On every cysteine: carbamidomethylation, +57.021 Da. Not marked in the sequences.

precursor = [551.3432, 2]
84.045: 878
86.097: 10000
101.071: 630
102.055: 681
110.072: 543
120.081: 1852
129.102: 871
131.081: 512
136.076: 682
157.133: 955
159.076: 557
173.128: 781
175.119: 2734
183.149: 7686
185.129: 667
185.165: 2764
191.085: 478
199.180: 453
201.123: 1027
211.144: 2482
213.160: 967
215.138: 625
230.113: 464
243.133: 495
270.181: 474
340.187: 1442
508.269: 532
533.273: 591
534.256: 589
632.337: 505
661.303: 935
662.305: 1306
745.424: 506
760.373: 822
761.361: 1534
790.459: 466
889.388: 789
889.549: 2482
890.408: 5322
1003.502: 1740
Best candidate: unknown
Observed mass: 1100.672 Da

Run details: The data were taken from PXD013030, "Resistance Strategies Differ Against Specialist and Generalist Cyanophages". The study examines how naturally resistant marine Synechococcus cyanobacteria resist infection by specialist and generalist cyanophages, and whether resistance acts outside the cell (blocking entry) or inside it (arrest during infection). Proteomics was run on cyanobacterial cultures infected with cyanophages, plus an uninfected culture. Proteolysis: trypsin. Instrument: Q Exactive, HCD.